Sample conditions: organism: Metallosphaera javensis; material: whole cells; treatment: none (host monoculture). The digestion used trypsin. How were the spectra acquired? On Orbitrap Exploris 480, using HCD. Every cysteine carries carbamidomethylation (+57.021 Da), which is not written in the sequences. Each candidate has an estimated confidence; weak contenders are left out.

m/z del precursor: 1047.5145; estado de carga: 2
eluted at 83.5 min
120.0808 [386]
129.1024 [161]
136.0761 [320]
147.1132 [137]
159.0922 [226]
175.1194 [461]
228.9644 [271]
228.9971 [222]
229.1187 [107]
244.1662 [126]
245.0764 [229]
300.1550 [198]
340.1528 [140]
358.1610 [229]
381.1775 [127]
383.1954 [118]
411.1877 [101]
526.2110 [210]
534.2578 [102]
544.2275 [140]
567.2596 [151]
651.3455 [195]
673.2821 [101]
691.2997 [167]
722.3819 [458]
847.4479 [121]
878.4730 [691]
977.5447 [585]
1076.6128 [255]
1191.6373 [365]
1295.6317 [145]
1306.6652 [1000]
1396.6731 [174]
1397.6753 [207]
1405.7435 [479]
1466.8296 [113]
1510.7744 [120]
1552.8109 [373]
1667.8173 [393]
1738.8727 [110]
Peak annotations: 120.08 [immonium F]; 159.09 [immonium W]; 175.12 [y1]; 381.18 [b4-18]; 534.26 [y4]; 567.26 [b5-18]; 847.45 [y7]; 1295.63 [y10]; 1396.67 [y11]; 1397.68 [y11 isotope]
Ranking:
* [-17.0265]-QVSTWLTDFWSLLEETR, probability 0.90
Calculated monoisotopic mass: 2093.0106 Da | Order not fixed by the main ion series: Q1-L6, D8-W10, S11-L13, E14-T16
Looks chimeric with: EDLADFVDDVVGVATFLDR, 2+, precursor 1048.51. Ions: 245.08 [b2]; 358.16 [b3]; 544.23 [b5]; 651.35 [y5]; 691.30 [b6]; 722.38 [y6]; 878.47 [y8]; 977.54 [y9]; 1076.61 [y10]; 1191.64 [y11]; 1306.67 [y12]; 1405.74 [y13]; 1552.81 [y14]; 1738.87 [y16]